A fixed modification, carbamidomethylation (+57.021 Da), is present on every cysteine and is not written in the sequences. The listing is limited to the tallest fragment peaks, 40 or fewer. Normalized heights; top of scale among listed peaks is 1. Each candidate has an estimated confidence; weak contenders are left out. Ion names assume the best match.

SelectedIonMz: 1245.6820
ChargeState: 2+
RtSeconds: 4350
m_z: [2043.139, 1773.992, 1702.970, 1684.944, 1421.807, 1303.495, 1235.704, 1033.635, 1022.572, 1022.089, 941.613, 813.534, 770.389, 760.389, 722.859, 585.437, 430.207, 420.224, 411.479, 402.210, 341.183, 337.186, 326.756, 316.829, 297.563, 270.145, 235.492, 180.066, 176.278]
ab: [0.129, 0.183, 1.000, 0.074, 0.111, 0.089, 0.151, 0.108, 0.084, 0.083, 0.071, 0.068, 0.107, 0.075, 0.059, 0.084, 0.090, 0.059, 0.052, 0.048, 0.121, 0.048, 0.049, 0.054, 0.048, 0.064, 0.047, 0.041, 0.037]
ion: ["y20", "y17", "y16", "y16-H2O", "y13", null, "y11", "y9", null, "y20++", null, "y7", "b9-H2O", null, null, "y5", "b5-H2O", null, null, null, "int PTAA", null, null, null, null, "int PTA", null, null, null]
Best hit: SVGGFPTAAPLASVSDGYLDVLILK - good
Chemical formula: C115H184N26O35
Calculated monoisotopic mass: 2489.3417 Da
Mass error: +3.1 ppm
Matched intensity: 73%
Backbone bonds with an ion: 8 of 24
Protein: Lipid kinase, YegS/Rv2252/BmrU family (ANACAC_03444, B0MIJ0)
Order not fixed by the main ion series: S1-F5, P6-A8, P10-A12, S13-V14, S15-D16, G17-Y18, L19-D20, V21-K25

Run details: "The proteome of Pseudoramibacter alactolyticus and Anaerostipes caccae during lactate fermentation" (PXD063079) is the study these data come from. Species in the dataset: Anaerostipes caccae and Pseudoramibacter alactolyticus. Mid-exponential cell pellets lysed by bead beating in deoxycholate/B-PER, TCA precipitation, reduction/alkylation, trypsin digestion, C18 tip cleanup; label-free nanoLC-MS/MS on Q Exactive, C18, positive mode, Top10 DDA. The proteins had been digested by trypsin. Instrument: Q Exactive; fragmentation: HCD.